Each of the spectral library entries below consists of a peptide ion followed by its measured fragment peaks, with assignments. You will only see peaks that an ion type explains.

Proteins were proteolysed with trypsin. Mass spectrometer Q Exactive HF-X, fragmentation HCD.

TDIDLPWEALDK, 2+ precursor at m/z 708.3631
129.104; 4.5 [y1-H2O] / 130.088; 2.9 [y1-NH3] / 147.115; 7.2 [y1] / 189.089; 15.1 [a2] / 201.126; 9.9 [internal-DI-CO]
217.085; 47.7 [b2] / 229.121; 19.4 [internal-DI] / 262.143; 6.1 [y2] / 302.175; 3.1 [a3] / 312.159; 5.0 [b3-H2O]
330.170; 11.5 [b3] / 342.206; 2.8 [internal-IDL] / 344.150; 7.0 [internal-DID] / 375.229; 5.1 [y3] / 413.187; 8.5 [internal-PWE]
427.187; 11.2 [b4-H2O] / 429.727; 6.9 [y7++] / 445.198; 46.2 [b4] / 446.267; 14.4 [y4] / 484.225; 14.1 [internal-PWEA]
486.271; 2.7 [y8++] / 530.293; 8.7 [a5] / 540.272; 3.8 [b5-H2O] / 558.283; 6.2 [b5] / 575.312; 7.7 [y5]
597.311; 7.1 [internal-PWEAL] / 712.339; 12.8 [internal-PWEALD] / 840.439; 3.2 [y7-H2O] / 858.446; 100.0 [y7] / 971.532; 17.9 [y8]
1086.560; 29.3 [y9] / 1199.647; 10.9 [y10]
Posterior probability: 0.99

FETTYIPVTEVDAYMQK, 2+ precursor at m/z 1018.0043
120.083; 7.7 [Imm-F] / 136.078; 6.4 [Imm-Y] / 249.127; 6.0 [a2] / 277.122; 15.2 [b2] / 348.160; 10.8 [internal-TTY-H2O]
360.157; 7.7 [b3-H2O] / 366.170; 6.5 [internal-TTY] / 378.165; 8.0 [b3] / 406.216; 4.0 [y3] / 427.224; 3.4 [internal-PVTE]
461.205; 10.5 [b4-H2O] / 495.217; 3.8 [internal-ETTY] / 526.293; 3.8 [internal-PVTEV] / 569.283; 6.4 [y4] / 614.289; 8.0 [a5]
624.274; 14.7 [b5-H2O] / 640.319; 10.0 [y5] / 642.284; 8.4 [b5] / 727.377; 3.1 [a6] / 737.358; 8.9 [b6-H2O]
755.355; 9.3 [b6] / 854.414; 3.9 [y7] / 983.468; 3.2 [y8] / 1084.512; 7.6 [y9] / 1280.635; 100.0 [b11]
1393.720; 12.0 [y12]
Posterior probability: 0.99

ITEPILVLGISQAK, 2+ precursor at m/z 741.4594
101.073; 9.7 [Imm-Q] / 102.057; 18.1 [Imm-E] / 129.104; 30.2 [y1-H2O] / 147.114; 16.0 [y1] / 171.115; 9.0 [internal-LG]
183.152; 51.5 [internal-PI-CO] / 187.146; 29.6 [a2] / 197.131; 97.0 [b2-H2O] / 200.142; 8.7 [y2-H2O] / 201.126; 14.7 [y2-NH3]
211.147; 46.3 [internal-PI] / 215.142; 37.5 [b2] / 218.153; 9.8 [y2] / 227.106; 9.2 [internal-EP] / 324.232; 41.3 [internal-PIL]
326.175; 48.4 [b3-H2O] / 329.187; 9.7 [y3-NH3] / 423.303; 28.6 [internal-PILV] / 433.246; 33.2 [y4] / 441.241; 11.5 [b4]
536.310; 9.5 [b5-H2O] / 546.329; 11.0 [y5] / 554.325; 9.8 [b5] / 569.870; 42.4 [y11++] / 603.354; 89.8 [y6]
716.440; 100.0 [y7] / 815.509; 68.3 [y8] / 928.595; 69.4 [y9] / 1041.682; 14.9 [y10] / 1138.733; 96.1 [y11]
1267.769; 17.1 [y12]
Posterior probability: 0.99

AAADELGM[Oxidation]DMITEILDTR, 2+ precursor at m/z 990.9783
143.083; 24.2 [b2] / 175.122; 27.9 [y1] / 187.074; 12.6 [internal-AD] / 214.122; 13.7 [b3] / 243.137; 17.2 [internal-EL]
245.080; 17.7 [internal-DE] / 258.112; 15.9 [internal-AAD] / 276.170; 100.0 [y2] / 311.143; 8.2 [b4-H2O] / 316.118; 26.6 [internal-ADE]
329.149; 24.6 [b4] / 358.165; 12.5 [internal-DEL] / 391.198; 38.1 [y3] / 429.204; 10.6 [internal-ADEL] / 430.197; 8.3 [a5]
440.186; 15.1 [b5-H2O] / 458.192; 37.7 [b5] / 504.283; 51.3 [y4] / 543.287; 17.0 [a6] / 571.276; 24.0 [b6]
617.373; 35.3 [y5] / 628.309; 10.5 [b7] / 746.416; 28.1 [y6] / 762.385; 8.7 [y13++] / 847.464; 89.8 [y7]
960.548; 40.6 [y8] / 1091.591; 29.6 [y9] / 1206.615; 41.9 [y10] / 1289.663; 11.4 [y11-CH4SO] / 1346.678; 56.9 [y12-CH4SO]
1353.669; 16.6 [y11] / 1410.675; 96.1 [y12] / 1459.769; 16.1 [y13-CH4SO] / 1523.768; 24.5 [y13]
Posterior probability: 0.99

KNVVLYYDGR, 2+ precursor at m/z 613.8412
101.109; 14.0 [a1] / 136.077; 9.2 [Imm-Y] / 175.121; 8.3 [y1] / 186.126; 7.3 [internal-NV-CO] / 214.121; 11.6 [internal-NV]
226.122; 33.7 [b2-NH3] / 232.143; 100.0 [y2] / 243.148; 23.9 [b2] / 313.190; 13.6 [internal-NVV] / 314.221; 7.7 [a3]
324.207; 16.7 [b3-H2O] / 325.191; 20.1 [b3-NH3] / 342.218; 30.1 [b3] / 413.293; 13.6 [a4] / 424.262; 10.5 [b4-NH3]
441.289; 16.4 [b4] / 510.237; 20.8 [y4] / 554.370; 13.0 [b5] / 605.324; 20.4 [precursor-NH3++] / 673.303; 59.7 [y5]
786.388; 93.4 [y6] / 885.455; 84.2 [y7] / 984.528; 65.0 [y8] / 995.529; 10.5 [b8] / 1098.572; 78.5 [y9]
Posterior probability: 0.99